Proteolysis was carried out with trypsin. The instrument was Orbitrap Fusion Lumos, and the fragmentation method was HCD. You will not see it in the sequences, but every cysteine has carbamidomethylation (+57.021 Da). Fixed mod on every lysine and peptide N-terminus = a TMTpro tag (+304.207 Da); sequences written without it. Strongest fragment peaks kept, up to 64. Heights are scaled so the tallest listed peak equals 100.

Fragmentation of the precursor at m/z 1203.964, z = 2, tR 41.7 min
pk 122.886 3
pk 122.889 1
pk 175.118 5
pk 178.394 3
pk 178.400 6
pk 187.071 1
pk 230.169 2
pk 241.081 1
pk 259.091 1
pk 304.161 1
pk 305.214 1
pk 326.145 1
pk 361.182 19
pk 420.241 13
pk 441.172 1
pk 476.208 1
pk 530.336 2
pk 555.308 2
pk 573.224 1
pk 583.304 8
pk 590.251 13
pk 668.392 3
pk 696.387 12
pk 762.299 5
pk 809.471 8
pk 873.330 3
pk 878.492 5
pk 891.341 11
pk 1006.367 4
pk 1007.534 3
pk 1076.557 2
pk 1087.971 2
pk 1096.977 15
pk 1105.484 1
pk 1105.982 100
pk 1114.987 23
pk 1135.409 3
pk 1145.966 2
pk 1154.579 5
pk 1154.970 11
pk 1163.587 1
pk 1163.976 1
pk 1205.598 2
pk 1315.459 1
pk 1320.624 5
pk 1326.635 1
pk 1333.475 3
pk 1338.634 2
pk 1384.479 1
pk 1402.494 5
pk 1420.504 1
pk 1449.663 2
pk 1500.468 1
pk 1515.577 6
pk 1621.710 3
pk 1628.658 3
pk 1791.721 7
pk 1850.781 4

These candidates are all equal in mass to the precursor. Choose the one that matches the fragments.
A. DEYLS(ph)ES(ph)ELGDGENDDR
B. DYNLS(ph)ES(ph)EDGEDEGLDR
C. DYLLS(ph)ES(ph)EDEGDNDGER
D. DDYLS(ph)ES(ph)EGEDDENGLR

Choose C, DYLLS(ph)ES(ph)EDEGDNDGER. b and y ions matched to peaks: 2 for A, 4 for B, 13 for C and 2 for D.

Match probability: 99%
What each peak is: {"175.12": "y1", "304.16": "y2", "361.18": "y3", "476.21": "y4", "590.25": "y5", "762.30": "y7", "891.34": "y8", "1006.37": "y9", "1135.41": "y10", "420.24": "b1", "583.30": "b2", "696.39": "b3", "809.47": "b4", "573.22": "y5-NH3", "873.33": "y8-H2O", "1333.48": "y12-H3PO4", "1500.47": "y13-H3PO4", "878.49": "b5-H3PO4", "1007.53": "b6-H3PO4", "555.31": "a2", "668.39": "a3", "1154.97": "parent-H3PO4²⁺", "305.21": "tag ion"}